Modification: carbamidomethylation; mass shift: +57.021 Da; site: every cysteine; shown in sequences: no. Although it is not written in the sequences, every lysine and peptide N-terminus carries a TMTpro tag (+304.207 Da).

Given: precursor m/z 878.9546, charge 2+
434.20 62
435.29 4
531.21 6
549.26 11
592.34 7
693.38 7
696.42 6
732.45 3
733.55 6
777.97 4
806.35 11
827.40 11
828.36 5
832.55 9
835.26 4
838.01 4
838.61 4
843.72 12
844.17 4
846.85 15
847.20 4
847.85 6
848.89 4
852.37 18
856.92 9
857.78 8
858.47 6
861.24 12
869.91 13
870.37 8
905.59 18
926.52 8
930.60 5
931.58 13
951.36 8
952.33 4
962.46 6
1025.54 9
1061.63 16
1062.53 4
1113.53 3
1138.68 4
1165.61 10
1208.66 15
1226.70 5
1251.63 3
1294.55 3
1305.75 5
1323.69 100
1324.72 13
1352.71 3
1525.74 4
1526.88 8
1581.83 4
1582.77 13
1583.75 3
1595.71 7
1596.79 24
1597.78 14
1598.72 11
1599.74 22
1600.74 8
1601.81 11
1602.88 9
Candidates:
- GTETLVGVFN(+0.98)GSDR 99%
Modified residues: deamidation on N10
Calculated mass: 1755.8964 Da
Error: -1.0 ppm
Intensity explained: 54%
Backbone bonds with an ion: 10 of 13
Species: Streptomyces formicae
Neutral mass: 1755.895 Da
Order not fixed by the main ion series: G1-T2, G11-D13
Fragment ions: {"y4+": 434.20, "y5-H2O+": 531.21, "y5+": 549.26, "b3+": 592.34, "b4+": 693.38, "y6+": 696.42, "b5+": 806.35, "y8-NH3+": 835.26, "y8+": 852.37, "parent-H2O++": 869.91, "b6+": 905.59, "y9+": 951.36, "y9+ 13C": 952.33, "b7+": 962.46, "b8+": 1061.63, "b8+ 13C": 1062.53, "y11+": 1165.61, "b9+": 1208.66, "y12+": 1294.55, "b10-H2O+": 1305.75, "b10+": 1323.69, "b10+ 13C": 1324.72, "a11+": 1352.71, "b13+": 1582.77, "b13+ 13C": 1583.75}

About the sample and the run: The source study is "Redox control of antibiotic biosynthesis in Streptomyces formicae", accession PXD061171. Sample source (organism): Streptomyces formicae. The sample: material: whole-cell biomass; medium: SFM agar; time: 5 days growth. Peptides were produced with trypsin as the protease. The fragmentation method was CID, and the measurements were made on Orbitrap Eclipse. Fragment masses are of low resolution, good to about 0.5 m/z.